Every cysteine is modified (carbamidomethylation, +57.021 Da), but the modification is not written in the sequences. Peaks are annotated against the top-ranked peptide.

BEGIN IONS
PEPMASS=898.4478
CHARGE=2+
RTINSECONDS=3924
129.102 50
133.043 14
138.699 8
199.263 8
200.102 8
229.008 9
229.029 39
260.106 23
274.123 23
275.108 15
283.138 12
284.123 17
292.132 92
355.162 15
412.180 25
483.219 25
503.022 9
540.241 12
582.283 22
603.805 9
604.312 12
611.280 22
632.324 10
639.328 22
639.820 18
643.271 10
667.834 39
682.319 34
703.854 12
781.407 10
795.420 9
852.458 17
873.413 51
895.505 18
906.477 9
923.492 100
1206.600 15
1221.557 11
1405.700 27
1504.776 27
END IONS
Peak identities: 292.132 = y2 +CL, 873.413 = y9, 781.407 = b8, 852.458 = b9 +A, 923.492 = b10 +A, 1206.600 = b13 +PGE, 603.805 = b13++, 639.328 = b14++ +A, 667.834 = b15++ +G, 1405.700 = b16 +A, 1504.776 = b17 +V, 274.123 = y2-H2O, 906.477 = b10-NH3, 200.102 = int GAA, 260.106 = int VC, 283.138 = int PGQ, 284.123 = int PGE, 355.162 = int APGE, 412.180 = int PGQE, 483.219 = int PGEAGA, 540.241 = int PGQEGA, 133.043 = imm(C(cam)), 604.312 = b13++ 13C
Hits:
  KLPGQEGAAAPGEAGAVCL [0.90]
PTMs: only the fixed ones
Elemental formula: C76H126N22O26S
Calculated monoisotopic mass: 1794.8934 Da
Precursor mass error: -6.9 ppm
Share of listed intensity explained: 66%
Bonds covered: 8 of 18
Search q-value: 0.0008
Protein match: G protein-regulated inducer of neurite outgrowth 1 (GPRIN1, Q7Z2K8)
Stretches of unproven order: K1-A8, P11-E13, C18-L19

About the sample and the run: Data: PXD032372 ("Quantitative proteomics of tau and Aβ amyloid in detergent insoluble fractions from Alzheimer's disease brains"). The sample derives from Homo sapiens. Recorded for this sample: material: frontal cortex; clinical group: Alzheimer's disease. Proteins were proteolysed with Lys-N. Instrument = Orbitrap Eclipse; fragmentation = HCD.